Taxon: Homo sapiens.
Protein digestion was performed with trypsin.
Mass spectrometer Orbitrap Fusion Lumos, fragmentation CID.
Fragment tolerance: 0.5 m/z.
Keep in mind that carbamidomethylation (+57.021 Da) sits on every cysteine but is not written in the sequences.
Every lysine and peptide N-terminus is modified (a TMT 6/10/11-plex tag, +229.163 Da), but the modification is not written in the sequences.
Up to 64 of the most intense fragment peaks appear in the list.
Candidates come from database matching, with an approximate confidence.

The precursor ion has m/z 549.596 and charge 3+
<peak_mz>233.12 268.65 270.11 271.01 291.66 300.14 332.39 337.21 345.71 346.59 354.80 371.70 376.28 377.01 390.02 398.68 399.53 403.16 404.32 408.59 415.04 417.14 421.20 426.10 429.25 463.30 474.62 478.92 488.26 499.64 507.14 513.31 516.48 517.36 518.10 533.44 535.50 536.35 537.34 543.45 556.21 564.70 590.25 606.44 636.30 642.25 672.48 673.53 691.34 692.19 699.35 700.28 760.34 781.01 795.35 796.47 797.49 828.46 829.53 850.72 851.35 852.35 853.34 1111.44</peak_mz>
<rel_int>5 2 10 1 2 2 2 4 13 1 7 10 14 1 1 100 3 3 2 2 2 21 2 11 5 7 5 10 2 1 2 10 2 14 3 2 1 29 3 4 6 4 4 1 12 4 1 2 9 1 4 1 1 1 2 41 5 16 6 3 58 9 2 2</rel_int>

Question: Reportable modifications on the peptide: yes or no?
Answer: Nope.

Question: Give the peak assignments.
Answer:
ion	m/z
y1 +K	376.28
y2 +C	536.35
y3 +Y	699.35
y4 +P	796.47
y4²⁺	398.68
y5²⁺ +C	478.92
b3 +EAC	590.25
b4 +T	691.34
b5 +C	851.35
b5²⁺	426.10
b7 +PY	1111.44
b7²⁺	556.21
b4-H2O²⁺	337.21
b5-H2O²⁺	417.14
y2 13C	537.34
b4 13C	692.19
y3 13C	700.28
y4 13C	797.49
b5 13C	852.35

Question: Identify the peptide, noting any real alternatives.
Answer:
1) EACTCPYCK (0.99)

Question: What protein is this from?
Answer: Transcription factor Sp1 (SP1, P08047), residues 602 to 610.